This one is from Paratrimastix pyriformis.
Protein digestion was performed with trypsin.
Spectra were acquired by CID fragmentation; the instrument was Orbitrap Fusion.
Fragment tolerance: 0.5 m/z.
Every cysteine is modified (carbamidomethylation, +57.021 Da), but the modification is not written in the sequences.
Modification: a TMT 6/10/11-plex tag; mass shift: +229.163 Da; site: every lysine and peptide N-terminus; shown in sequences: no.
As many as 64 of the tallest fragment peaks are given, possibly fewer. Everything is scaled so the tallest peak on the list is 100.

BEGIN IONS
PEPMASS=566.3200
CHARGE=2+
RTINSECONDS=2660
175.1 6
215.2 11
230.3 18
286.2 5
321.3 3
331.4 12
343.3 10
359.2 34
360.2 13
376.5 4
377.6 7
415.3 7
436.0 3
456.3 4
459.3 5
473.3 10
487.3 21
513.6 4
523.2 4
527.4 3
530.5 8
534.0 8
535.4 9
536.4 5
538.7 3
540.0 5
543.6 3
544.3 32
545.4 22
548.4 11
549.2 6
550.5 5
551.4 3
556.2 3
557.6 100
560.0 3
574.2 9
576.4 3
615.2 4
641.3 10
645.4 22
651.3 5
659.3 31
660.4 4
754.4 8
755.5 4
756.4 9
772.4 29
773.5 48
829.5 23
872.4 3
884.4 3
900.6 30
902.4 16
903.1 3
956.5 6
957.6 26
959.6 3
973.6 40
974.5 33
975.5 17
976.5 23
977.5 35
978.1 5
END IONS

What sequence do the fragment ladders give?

The 2+ precursor ion, m/z 566.3200, has neutral mass 1130.625 Da.

y ions in order from the C-terminus, measured from water plus a proton (19.018):
y1 175.1: +156.1 = R
y? 360.2: +185.1 = tentatively A + N, or G + Q, order unknown
y? 473.3: +113.1 = L/I
y? 645.4: +172.1 = tentatively A + T, or D + G, order unknown
y? 773.5: +128.1 = Q
From the final y ion to the full peptide (MH+): 358.1 = E with the terminal +229.16

Reading the b ions from the N-terminus, with a proton (1.007) as the start:
b1 359.2: +358.2 = E with the terminal +229.16
b2 487.3: +128.1 = Q
b4 659.3: +172.0 = tentatively A + T, or D + G, order unknown
b5 772.4: +113.1 = L/I
b6 829.5: +57.1 = G
b7 900.6: +71.1 = A
b8 957.6: +57.0 = G
MH+ less water exceeds the last b ion by 156.0, corresponding to R

Result: EQ[gap 172.0]LGAGR, incomplete where a mass is shown. L is written for L/I.

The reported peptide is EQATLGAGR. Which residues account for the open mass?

- AT: calculated 172.085, observed 172.0
Its calculated mass is 1130.625 Da, and the precursor gives 1130.625.

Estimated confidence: very high, 99%
Peak assignments:
- y1, 175.1
- y2-NH3, 215.2
- y3-NH3, 286.2
- a1, 331.4
- y4-NH3, 343.3
- b1, 359.2
- y4, 360.2
- y5-NH3, 456.3
- a2, 459.3
- y5, 473.3
- b2, 487.3
- precursor-H2O 2+, 557.6
- b4-H2O, 641.3
- y7, 645.4
- b4, 659.3
- b4 M+1, 660.4
- b5-H2O, 754.4
- y8-NH3, 756.4
- b5, 772.4
- y8, 773.5
- b6, 829.5
- b7, 900.6
- b8, 957.6